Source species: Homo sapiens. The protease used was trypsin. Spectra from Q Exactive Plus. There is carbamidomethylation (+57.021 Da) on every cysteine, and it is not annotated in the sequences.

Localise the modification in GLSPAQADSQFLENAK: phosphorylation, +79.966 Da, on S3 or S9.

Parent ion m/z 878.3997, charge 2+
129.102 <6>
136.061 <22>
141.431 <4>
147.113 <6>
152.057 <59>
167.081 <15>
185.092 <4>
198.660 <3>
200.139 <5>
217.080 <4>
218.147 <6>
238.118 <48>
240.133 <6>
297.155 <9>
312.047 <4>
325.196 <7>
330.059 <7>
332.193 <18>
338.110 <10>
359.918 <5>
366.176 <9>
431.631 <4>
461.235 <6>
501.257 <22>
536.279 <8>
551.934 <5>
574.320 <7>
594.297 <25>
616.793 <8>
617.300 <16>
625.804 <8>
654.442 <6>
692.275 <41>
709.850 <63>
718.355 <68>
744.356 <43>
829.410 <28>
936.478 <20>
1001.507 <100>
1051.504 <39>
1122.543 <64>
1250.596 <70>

Agreement with y13²⁺ at 709.850, y10 at 1122.543 and y11 at 1250.596 is found for S3 but not for S9. S3 carries the modification: GLS[Phospho]PAQADSQFLENAK.

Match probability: 0.99
Assignments: [(129.10, "y1-H2O"), (147.11, "y1"), (200.14, "y2-H2O"), (218.15, "y2"), (240.13, "b3-H3PO4"), (297.16, "int(PAQ)"), (332.19, "y3"), (338.11, "b3"), (461.24, "y4"), (536.28, "b6-H3PO4"), (574.32, "y5"), (616.79, "y11-H2O²⁺"), (625.80, "y11²⁺"), (709.85, "y13²⁺"), (744.36, "y14-H3PO4²⁺"), (829.41, "precursor-H3PO4²⁺"), (936.48, "y8"), (1051.50, "y9"), (1122.54, "y10"), (1250.60, "y11")]